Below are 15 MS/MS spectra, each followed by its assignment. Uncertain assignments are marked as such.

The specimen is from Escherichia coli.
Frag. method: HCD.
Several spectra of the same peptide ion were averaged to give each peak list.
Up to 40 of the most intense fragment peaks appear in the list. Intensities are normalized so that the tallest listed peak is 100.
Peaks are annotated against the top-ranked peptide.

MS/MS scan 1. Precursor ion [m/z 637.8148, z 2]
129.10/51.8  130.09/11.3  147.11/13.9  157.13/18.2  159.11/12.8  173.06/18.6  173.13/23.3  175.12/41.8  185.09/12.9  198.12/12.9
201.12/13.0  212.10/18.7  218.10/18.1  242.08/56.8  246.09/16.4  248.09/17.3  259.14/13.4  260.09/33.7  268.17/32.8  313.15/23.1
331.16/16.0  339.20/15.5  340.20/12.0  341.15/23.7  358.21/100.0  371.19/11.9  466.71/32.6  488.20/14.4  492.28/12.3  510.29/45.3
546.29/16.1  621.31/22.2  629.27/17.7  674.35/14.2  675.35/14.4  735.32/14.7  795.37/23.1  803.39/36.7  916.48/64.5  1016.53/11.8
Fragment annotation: 147.11 y1 +K; 358.21 y3 +PN; 546.29 y5 +ST; 674.35 y6 +Q; 803.39 y7 +E; 916.48 y8 +L; 173.06 b2 +N(deam)G; 260.09 b3 +S; 129.10 y1-H2O; 130.09 y1-NH3; 340.20 y3-H2O; 242.08 b3-H2O; 341.15 b4-H2O; 313.15 int. TPN; 371.19 int. LEQ
Leading candidate: N(deam)GSVLEQSTPNK
Probability correct: 99%
Mods: deamidation on N1
Bonds covered: 8 of 11
Species: Escherichia coli

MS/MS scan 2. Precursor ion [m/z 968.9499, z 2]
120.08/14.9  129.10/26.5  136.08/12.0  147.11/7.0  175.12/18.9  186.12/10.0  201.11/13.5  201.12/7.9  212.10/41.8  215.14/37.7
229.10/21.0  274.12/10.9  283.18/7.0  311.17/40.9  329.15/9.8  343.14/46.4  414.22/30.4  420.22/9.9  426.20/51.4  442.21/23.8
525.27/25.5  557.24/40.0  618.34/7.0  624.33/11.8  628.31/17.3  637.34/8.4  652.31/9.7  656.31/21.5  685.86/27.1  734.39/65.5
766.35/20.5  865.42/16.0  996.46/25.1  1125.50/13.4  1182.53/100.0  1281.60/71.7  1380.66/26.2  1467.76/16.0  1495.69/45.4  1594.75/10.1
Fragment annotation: 175.12 y1 +R; 420.22 y4 +SAS; 652.31 y6 +TM; 766.35 y7 +N; 865.42 y8 +V; 996.46 y9 +M; 1125.50 y10 +E; 1182.53 y11 +G; 1281.60 y12 +V; 1380.66 y13 +V; 1495.69 y14 +D; 1594.75 y15 +V; 229.10 b2 +MP; 343.14 b3 +N; 442.21 b4 +V; 557.24 b5 +D; 656.31 b6 +V; 201.11 a2; 414.22 a4; 628.31 a6; 212.10 int. PN; 311.17 int. PNV; 329.15 int. NVD; 426.20 int. PNVD; 525.27 int. PNVDV; 624.33 int. PNVDVV
Leading candidate: MPNVDVVGEMVNTMSASR
Probability correct: 99%
Mods: none
Bonds covered: 13 of 17
Species: Escherichia coli

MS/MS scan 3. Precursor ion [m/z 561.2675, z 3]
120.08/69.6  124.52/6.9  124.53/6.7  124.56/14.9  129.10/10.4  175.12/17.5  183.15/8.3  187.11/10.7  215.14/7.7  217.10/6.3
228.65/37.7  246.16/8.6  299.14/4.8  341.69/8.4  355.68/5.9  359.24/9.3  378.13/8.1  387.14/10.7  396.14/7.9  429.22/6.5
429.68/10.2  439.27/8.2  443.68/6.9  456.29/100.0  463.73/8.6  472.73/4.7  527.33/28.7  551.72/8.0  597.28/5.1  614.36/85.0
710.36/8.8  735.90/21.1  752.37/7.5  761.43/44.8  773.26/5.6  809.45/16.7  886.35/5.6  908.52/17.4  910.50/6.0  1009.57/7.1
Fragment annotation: 175.12 y1 +R; 246.16 y2 +A; 359.24 y3 +I; 456.29 y4 +P; 228.65 y4(2+); 527.33 y5 +A; 614.36 y6 +S; 761.43 y7 +F; 439.27 y4-NH3; 215.14 int. TL; 120.08 imm F
Leading candidate: MS(ph)HRDTLFSAPIAR
Probability correct: 65%
Lower-ranked matches: MSHRDT(ph)LFSAPIAR, 30%
Species: Escherichia coli

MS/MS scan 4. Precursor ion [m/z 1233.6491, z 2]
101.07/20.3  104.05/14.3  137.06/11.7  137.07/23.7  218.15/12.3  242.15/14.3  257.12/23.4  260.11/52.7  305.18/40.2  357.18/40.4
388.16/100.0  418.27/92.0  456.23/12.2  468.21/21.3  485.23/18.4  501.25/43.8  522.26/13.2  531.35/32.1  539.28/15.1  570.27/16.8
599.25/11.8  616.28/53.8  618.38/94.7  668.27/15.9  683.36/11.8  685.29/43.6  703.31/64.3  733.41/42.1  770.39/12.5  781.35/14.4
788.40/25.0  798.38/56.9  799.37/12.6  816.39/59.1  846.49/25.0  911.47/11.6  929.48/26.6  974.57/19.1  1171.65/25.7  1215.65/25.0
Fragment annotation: 260.11 b2 +MQ; 388.16 b3 +Q; 501.25 b4 +L; 616.28 b5 +D; 703.31 b6 +S; 816.39 b7 +I; 929.48 b8 +I; 1215.65 b11 +SAK; 599.25 b5-NH3; 685.29 b6-H2O; 798.38 b7-H2O; 799.37 b7-NH3; 911.47 b8-H2O; 788.40 a7; 242.15 int. QL; 257.12 int. QQ; 357.18 int. QLD; 485.23 int. QQLD; 101.07 imm Q; 104.05 imm M
Leading candidate: MQQLDSIISAKGQTAYSSVILNV
Probability correct: 90%
Mods: none
Bonds covered: 8 of 22

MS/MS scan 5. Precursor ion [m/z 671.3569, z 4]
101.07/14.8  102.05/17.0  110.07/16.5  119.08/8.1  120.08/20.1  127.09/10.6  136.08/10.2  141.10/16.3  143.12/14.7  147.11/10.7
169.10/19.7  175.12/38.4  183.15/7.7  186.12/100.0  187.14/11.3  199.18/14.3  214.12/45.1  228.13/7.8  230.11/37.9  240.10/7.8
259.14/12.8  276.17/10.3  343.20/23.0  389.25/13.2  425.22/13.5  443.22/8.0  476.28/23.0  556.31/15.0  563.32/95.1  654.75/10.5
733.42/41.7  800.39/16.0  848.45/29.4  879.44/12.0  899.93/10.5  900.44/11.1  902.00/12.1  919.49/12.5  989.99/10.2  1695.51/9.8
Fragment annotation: 175.12 y1 +R; 276.17 y2 +T; 389.25 y3 +L; 476.28 y4 +S; 563.32 y5 +S; 733.42 y7 +GL; 848.45 y8 +D; 919.49 y9 +A; 214.12 b2 +NV; 443.22 b4 +TQ; 556.31 b5 +L; 259.14 y2-NH3; 425.22 b4-H2O; 186.12 a2; 230.11 int. TQ; 343.20 int. TQL; 101.07 imm Q; 102.05 imm E; 110.07 imm H
Leading candidate: NVTQLIAQISHSTLEQADGLSSLTR
Probability correct: 90%
Mods: none
Bonds covered: 11 of 24
Species: Escherichia coli

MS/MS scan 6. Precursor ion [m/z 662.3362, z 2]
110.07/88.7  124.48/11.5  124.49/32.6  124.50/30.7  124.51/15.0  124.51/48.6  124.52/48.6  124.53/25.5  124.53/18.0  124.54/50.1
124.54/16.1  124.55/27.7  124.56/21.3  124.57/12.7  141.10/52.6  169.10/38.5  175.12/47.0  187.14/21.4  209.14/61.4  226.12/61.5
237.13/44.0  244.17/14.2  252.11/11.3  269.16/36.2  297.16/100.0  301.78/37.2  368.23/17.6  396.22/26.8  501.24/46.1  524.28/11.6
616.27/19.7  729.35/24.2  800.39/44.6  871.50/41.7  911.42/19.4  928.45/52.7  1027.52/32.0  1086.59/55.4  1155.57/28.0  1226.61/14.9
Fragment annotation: 175.12 y1 +R; 501.24 y4 +NPD; 616.27 y5 +D; 729.35 y6 +I; 800.39 y7 +A; 928.45 y8 +Q; 1027.52 y9 +V; 1155.57 y11 +GA; 1226.61 y12 +A; 169.10 b2 +PA; 226.12 b3 +G; 297.16 b4 +A; 396.22 b5 +V; 524.28 b6 +Q; 911.42 y8-NH3; 141.10 a2; 269.16 a4; 368.23 a5
Leading candidate: PAGAVQAIDNPDR
Probability correct: 99%
Mods: none
Bonds covered: 10 of 12
Species: Escherichia coli

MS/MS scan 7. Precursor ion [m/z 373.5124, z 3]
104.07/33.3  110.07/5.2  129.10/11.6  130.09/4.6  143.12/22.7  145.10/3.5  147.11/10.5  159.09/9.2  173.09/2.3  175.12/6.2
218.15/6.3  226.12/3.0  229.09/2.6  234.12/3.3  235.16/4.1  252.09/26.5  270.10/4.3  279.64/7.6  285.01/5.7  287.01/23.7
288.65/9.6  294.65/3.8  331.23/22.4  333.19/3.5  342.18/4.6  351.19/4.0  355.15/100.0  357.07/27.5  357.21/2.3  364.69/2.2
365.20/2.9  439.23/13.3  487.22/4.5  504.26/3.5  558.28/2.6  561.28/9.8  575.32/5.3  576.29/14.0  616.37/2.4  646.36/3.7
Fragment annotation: 147.11 y1 +K; 333.19 y2 +W; 504.26 y4 +GN; 561.28 y5 +G; 487.22 b4; 129.10 y1-H2O; 130.09 y1-NH3; 226.12 b2-NH3; 159.09 imm W
Leading candidate: NKDEAGGNWK
Probability correct: 90%
Mods: none
Bonds covered: 5 of 9
Species: Escherichia coli

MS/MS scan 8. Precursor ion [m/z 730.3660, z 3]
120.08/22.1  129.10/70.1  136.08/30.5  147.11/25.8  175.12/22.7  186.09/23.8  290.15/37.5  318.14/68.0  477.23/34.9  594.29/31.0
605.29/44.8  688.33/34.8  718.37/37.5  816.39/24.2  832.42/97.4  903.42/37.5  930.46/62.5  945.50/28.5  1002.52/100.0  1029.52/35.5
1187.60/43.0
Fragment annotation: 147.11 y1 +K; 477.23 y4 +ESN; 605.29 y5 +Q; 718.37 y6 +L; 832.42 y7 +N; 945.50 y8 +L; 816.39 b7; 903.42 b8 +S; 594.29 b11(2+) +VNA; 129.10 y1-H2O; 186.09 int. NA
Leading candidate: N(deam)ADKWLSSVNAGLNLQESNK
Probability correct: 90%
Lower-ranked matches: NADKWLSSVN(deam)AGLNLQESNK, 5%
Mods: deamidation on N1
Bonds covered: 9 of 19

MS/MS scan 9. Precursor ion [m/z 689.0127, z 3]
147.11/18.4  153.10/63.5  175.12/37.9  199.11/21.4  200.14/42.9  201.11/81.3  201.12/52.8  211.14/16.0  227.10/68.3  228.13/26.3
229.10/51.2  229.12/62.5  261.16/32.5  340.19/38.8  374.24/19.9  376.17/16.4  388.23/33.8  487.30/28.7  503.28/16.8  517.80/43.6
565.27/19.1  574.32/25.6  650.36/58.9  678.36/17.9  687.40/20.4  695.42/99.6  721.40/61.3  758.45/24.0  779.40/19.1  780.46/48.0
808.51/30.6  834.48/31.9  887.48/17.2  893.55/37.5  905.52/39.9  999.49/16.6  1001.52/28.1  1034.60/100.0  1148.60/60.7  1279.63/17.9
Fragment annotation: 175.12 y1 +R; 565.27 y4 +DQF; 678.36 y5 +L; 779.40 y6 +T; 999.49 y8 +GY; 229.12 b2 +N(deam)I; 201.12 a2
Leading candidate: N(deam)IIAGLPGAEEGYTLDQFR
Probability correct: 90%
Mods: deamidation on N1
Bonds covered: 6 of 18
Species: Escherichia coli

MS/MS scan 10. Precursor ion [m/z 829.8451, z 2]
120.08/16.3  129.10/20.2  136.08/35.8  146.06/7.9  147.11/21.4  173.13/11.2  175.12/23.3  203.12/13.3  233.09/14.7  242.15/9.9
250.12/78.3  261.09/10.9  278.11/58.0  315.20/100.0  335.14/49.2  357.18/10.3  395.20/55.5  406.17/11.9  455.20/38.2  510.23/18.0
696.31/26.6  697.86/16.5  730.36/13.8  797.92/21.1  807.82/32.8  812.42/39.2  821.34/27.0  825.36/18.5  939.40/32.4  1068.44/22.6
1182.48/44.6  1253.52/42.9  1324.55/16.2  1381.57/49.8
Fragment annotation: 175.12 y1 +R; 395.20 y3 +GY; 510.23 y4 +D; 696.31 y5 +W; 825.36 y6 +E; 939.40 y7 +N; 1068.44 y8 +E; 1182.48 y9 +N; 1253.52 y10 +A; 1324.55 y11 +A; 1381.57 y12 +G; 278.11 b2 +NY; 335.14 b3 +G; 406.17 b4 +A; 261.09 b2-NH3; 250.12 a2; 821.34 p-NH3(2+); 136.08 imm Y
Leading candidate: NYGAANENEWDGYR
Probability correct: 99%
Mods: none
Bonds covered: 11 of 13
Species: Escherichia coli

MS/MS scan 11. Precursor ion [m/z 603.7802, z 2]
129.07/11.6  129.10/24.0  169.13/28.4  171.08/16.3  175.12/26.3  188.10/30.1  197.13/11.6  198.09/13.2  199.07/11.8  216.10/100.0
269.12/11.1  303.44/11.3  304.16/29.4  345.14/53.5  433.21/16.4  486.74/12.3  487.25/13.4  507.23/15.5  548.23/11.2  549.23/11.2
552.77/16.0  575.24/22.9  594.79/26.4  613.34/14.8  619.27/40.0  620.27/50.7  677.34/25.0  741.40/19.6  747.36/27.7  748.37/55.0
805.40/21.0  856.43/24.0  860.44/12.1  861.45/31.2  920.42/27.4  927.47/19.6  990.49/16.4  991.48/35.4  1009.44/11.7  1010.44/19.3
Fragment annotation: 175.12 y1 +R; 507.23 y4 +NAM(ox); 677.34 y6 +AV; 748.37 y7 +A; 805.40 y8 +G; 920.42 y9 +D; 216.10 b2 +NT; 613.34 y6-CH4SO; 741.40 y8-CH4SO; 856.43 y9-CH4SO; 927.47 y10-CH4SO; 198.09 b2-H2O; 199.07 b2-NH3; 269.12 b3-H2O; 188.10 a2; 129.07 int. GA; 345.14 int. TADG
Leading candidate: NTADGAAVNAM(ox)R
Probability correct: 99%
Mods: oxidation on M11
Bonds covered: 7 of 11
Species: Escherichia coli

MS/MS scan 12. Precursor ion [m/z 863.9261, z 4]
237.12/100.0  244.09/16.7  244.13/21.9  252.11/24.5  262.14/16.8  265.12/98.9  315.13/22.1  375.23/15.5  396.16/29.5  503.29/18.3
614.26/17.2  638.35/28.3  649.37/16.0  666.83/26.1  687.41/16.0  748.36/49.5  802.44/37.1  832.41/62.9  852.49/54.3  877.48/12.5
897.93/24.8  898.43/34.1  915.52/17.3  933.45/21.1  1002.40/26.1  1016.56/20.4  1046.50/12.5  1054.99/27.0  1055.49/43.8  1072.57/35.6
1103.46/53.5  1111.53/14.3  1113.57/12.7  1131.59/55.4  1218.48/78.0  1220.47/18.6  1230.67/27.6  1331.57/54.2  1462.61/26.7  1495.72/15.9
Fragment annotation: 262.14 y2 +DK; 375.23 y3 +I; 503.29 y4 +Q; 687.41 y6 +AL; 802.44 y7 +D; 915.52 y8 +L; 1016.56 y9 +T; 1131.59 y10 +D; 1230.67 y11 +V; 1113.57 y30(3+); 252.11 b2 +NH; 666.83 b12(2+); 1495.72 b13 +Y; 748.36 b13(2+); 832.41 b15(2+) +PA; 897.93 b16(2+) +M; 933.45 b17(2+) +A; 244.13 y2-H2O; 898.43 b16(2+) 13C
Leading candidate: NHGLSPREPVMNYPAMAQ(deam)DLVDTLDALQIDK
Probability correct: 99%
Mods: deamidation on Q18
Bonds covered: 16 of 30

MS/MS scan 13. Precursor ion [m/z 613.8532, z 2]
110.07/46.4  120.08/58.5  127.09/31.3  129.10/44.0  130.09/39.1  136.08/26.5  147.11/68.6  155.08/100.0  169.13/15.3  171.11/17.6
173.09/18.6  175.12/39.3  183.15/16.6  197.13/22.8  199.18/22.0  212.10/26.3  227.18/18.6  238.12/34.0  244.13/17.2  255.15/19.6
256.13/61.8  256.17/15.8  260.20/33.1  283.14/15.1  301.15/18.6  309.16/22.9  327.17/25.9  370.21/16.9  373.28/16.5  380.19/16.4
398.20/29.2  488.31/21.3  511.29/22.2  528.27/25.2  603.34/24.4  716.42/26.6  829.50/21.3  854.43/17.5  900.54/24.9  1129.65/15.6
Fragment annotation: 147.11 y1 +K; 260.20 y2 +I; 373.28 y3 +L; 488.31 y4 +D; 603.34 y5 +D; 716.42 y6 +I; 829.50 y7 +L; 900.54 y8 +A; 1129.65 y11 +GTA; 155.08 b2 +PG; 256.13 b3 +T; 327.17 b4 +A; 398.20 b5 +A; 511.29 b6 +L; 854.43 b9 +IDD; 129.10 y1-H2O; 130.09 y1-NH3; 238.12 b3-H2O; 309.16 b4-H2O; 380.19 b5-H2O; 127.09 a2; 370.21 a5; 173.09 int. TA; 199.18 int. LI-CO; 227.18 int. LI; 244.13 int. TAA; 256.17 int. AAL; 301.15 int. GTAA
Leading candidate: PGTAALIDDLIK
Probability correct: 99%
Mods: none
Bonds covered: 11 of 11
Species: Escherichia coli

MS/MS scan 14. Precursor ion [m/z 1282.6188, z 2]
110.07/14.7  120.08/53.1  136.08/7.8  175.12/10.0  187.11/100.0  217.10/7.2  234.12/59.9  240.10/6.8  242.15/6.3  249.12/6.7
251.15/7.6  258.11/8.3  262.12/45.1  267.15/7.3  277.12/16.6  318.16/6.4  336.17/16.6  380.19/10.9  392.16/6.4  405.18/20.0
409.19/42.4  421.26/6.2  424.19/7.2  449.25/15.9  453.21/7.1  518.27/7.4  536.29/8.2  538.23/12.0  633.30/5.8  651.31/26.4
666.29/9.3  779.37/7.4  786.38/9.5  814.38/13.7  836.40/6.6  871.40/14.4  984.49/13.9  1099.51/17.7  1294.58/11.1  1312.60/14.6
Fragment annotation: 187.11 y2 +PA; 262.12 b2 +NF; 409.19 b3 +F; 538.23 b4 +E; 666.29 b5 +Q; 779.37 b6 +L; 836.40 b7 +G; 392.16 b3-NH3; 234.12 a2; 240.10 int. EQ-H2O; 242.15 int. QL; 249.12 int. FE-CO; 251.15 int. HL; 258.11 int. EQ; 277.12 int. FE; 318.16 int. PTH-H2O; 336.17 int. PTH; 405.18 int. FEQ; 424.19 int. FFE; 449.25 int. PTHL; 453.21 int. HLSD; 536.29 int. PTHLS; 651.31 int. PTHLSD; 110.07 imm H; 120.08 imm F; 136.08 imm Y
Leading candidate: NFFEQLGVPTHLSDYGLDGSSIPA
Probability correct: 90%
Mods: none
Bonds covered: 7 of 23
Species: Escherichia coli

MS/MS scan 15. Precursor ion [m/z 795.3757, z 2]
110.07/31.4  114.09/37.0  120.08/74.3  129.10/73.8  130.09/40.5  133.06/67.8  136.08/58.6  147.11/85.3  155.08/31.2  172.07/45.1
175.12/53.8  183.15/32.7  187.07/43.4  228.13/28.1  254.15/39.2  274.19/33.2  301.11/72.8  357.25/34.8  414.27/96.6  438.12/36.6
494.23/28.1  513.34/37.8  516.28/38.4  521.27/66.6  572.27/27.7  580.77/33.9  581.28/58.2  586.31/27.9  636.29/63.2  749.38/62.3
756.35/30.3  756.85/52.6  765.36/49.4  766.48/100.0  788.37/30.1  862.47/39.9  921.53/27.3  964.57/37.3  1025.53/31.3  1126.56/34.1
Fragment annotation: 175.12 y1 +R; 521.27 y5; 636.29 y6 +N(deam); 749.38 y7 +I; 862.47 y8 +I; 1025.53 y9 +Y; 1126.56 y10 +T; 172.07 b2 +NG; 301.11 b3 +E; 136.08 imm Y
Leading candidate: NGEYTYIIN(deam)TTSGR
Probability correct: 99%
Mods: deamidation on N9
Bonds covered: 9 of 13
Species: Escherichia coli